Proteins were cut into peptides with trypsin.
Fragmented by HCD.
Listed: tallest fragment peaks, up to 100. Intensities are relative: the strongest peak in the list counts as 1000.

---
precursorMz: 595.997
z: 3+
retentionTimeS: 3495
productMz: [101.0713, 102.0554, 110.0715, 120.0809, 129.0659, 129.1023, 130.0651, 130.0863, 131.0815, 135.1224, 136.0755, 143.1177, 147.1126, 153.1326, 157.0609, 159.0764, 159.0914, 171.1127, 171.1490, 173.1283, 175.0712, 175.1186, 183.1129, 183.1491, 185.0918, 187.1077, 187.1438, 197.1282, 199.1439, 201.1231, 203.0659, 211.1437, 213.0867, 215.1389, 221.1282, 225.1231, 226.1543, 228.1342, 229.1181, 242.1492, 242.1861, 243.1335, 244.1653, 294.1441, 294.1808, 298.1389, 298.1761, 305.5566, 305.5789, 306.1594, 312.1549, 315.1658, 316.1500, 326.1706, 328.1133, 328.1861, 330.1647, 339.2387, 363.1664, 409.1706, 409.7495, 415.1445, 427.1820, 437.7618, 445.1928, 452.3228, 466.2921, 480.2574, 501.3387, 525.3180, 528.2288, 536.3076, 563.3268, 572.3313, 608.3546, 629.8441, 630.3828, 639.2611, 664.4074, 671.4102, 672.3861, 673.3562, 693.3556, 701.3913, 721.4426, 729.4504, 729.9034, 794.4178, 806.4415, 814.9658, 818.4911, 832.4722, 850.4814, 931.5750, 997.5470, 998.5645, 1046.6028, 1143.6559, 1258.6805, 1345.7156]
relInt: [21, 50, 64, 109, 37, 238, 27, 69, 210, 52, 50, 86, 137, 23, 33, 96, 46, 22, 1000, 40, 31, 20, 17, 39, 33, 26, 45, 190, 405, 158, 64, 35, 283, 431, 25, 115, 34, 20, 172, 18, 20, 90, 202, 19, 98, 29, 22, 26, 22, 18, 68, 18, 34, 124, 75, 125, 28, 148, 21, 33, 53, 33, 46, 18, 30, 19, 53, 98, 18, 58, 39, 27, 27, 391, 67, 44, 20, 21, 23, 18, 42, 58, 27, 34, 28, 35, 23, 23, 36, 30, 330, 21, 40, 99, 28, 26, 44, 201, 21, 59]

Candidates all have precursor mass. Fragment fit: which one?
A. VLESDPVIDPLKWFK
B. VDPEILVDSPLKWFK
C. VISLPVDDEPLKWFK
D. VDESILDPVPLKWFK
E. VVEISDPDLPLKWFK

Answer: E
b and y ions with a match: 8 for A, 8 for B, 7 for C, 7 for D and 20 for E.

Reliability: 99%
Annotation: 102.0554 -> imm E, 120.0809 -> imm F, 129.1023 -> y(1)-H2O+, 130.0863 -> y(1)-NH3+, 147.1126 -> y(1)+, 159.0914 -> imm W, 171.1490 -> a(2)+, 173.1283 -> internal-IS-CO, 175.0712 -> internal-SD-CO, 183.1129 -> internal-IS-H2O, 183.1491 -> internal-LP-CO, 185.0918 -> internal-DP-CO, 199.1439 -> b(2)+, 201.1231 -> internal-IS, 203.0659 -> internal-SD, 211.1437 -> internal-LP, 213.0867 -> internal-DP, 215.1389 -> internal-EI-CO, 225.1231 -> internal-EI-H2O, 229.1181 -> internal-VE, 242.1861 -> internal-LK, 243.1335 -> internal-EI, 294.1808 -> y(2)+, 298.1389 -> internal-ISD-H2O, 312.1549 -> internal-EIS-H2O, 316.1500 -> internal-ISD, 326.1706 -> internal-PDL, 328.1133 -> internal-DPD, 328.1861 -> b(3)+, 330.1647 -> internal-EIS, 339.2387 -> internal-PLK, 409.7495 -> y(6)++, 415.1445 -> internal-SDPD, 445.1928 -> internal-EISD, 452.3228 -> internal-LPLK, 466.2921 -> y(7)++, 480.2574 -> y(3)+, 525.3180 -> internal-PLKW, 536.3076 -> internal-PDLPL, 563.3268 -> y(9)-H2O++, 572.3313 -> y(9)++, 608.3546 -> y(4)+, 629.8441 -> y(10)++, 672.3861 -> internal-PLKWF, 673.3562 -> y(11)++, 721.4426 -> y(5)+, 729.9034 -> y(12)++, 794.4178 -> y(13)++, 818.4911 -> y(6)+, 931.5750 -> y(7)+, 1046.6028 -> y(8)+, 1143.6559 -> y(9)+, 1258.6805 -> y(10)+, 1345.7156 -> y(11)+